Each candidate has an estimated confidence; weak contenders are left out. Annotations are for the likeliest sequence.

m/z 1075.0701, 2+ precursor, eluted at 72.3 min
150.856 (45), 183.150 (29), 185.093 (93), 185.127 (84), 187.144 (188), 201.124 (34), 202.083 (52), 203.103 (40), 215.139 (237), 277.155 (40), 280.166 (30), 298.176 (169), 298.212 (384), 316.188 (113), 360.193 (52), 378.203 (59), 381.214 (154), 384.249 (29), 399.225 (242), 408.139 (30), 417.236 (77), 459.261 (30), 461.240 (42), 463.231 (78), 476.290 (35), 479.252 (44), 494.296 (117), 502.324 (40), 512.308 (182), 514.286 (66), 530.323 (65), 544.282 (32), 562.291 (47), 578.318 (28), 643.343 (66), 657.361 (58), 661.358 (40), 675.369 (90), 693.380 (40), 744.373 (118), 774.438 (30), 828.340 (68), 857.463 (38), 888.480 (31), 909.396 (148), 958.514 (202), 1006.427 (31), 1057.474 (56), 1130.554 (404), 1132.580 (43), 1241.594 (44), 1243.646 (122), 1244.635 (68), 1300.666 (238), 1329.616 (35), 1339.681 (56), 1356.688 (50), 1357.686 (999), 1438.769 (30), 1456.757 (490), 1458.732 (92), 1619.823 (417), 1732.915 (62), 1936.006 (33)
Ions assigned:
| m/z | ion |
|---|---|
| 185.127 | y1+ |
| 298.212 | y2+ |
| 514.286 | y4+ |
| 744.373 | y6+ |
| 857.463 | y7+ |
| 958.514 | y8+ |
| 1130.554 | y10+ |
| 1243.646 | y11+ |
| 1300.666 | y12+ |
| 1357.686 | y13+ |
| 1456.757 | y14+ |
| 1619.823 | y15+ |
| 1732.915 | y16+ |
| 215.139 | b2+ |
| 316.188 | b3+ |
| 417.236 | b4+ |
| 530.323 | b5+ |
| 693.380 | b6+ |
| 1339.681 | y13-H2O+ |
| 298.176 | b3-H2O+ |
| 399.225 | b4-H2O+ |
| 512.308 | b5-H2O+ |
| 675.369 | b6-H2O+ |
| 774.438 | b7-H2O+ |
| 888.480 | b9-H2O+ |
| 187.144 | a2+ |
| 502.324 | a5+ |
| 185.093 | int. TT-H2O |
| 203.103 | int. TT |
| 277.155 | int. LY |
| 360.193 | int. TLY-H2O |
| 378.203 | int. TLY |
| 479.252 | int. TTLY |
Best candidate: TITTLYVGGLGDTITETDLR[Label:13C(6)15N(4)]
Reliability: 0.99
Next best: none found
Theoretical neutral mass: 2148.1189 Da
Error: +3.1 ppm
Protein's organism: Homo sapiens
Neutral mass: 2148.126 Da
Order not fixed by the main ion series: T1-I2, G11-D12, T15-E16, T17-D18

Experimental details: Sample source (organism): Homo sapiens. Sample details: strain: HAP1; material: cells; dose: 5 µM; time: 4 hours; extract: diGly (ubiquitin remnant) peptide enrichment. Proteolytic enzyme: trypsin. Peptides were fragmented with HCD and the spectra were recorded on Q Exactive Plus.